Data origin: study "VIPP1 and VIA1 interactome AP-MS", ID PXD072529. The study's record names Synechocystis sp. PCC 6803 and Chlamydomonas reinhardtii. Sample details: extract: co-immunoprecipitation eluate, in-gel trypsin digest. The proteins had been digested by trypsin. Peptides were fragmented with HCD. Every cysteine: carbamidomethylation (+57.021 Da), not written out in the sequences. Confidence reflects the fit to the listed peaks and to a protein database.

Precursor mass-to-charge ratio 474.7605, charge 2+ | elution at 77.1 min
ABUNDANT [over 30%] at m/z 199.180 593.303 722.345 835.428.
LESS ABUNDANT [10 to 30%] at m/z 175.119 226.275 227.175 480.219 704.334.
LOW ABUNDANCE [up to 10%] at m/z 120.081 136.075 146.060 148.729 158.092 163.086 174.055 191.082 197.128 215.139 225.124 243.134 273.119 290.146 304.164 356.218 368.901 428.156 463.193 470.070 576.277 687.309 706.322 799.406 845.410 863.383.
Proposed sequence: ILELW(+3.99)DR
P(correct): 0.90
Modified residues: oxidation to kynurenine on W5
Error: -1.2 ppm
Bonds covered: 6 of 6
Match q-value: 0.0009
Precursor neutral mass: 947.506 Da
Order not shown by the fragments: none
Peak labels: y5 (722.345), a2 (199.180), y6 (835.428), y4 (593.303), b2 (227.175), y1 (175.119), y5-H2O (704.334), y3 (480.219), y3-NH3 (463.193), internal-LE-CO (215.139), internal-LE (243.134), y2 (290.146), b3 (356.218), internal-LE-H2O (225.124), y2-NH3 (273.119), y4-NH3 (576.277), internal-LW(+3.99) (304.164), y1-NH3 (158.092)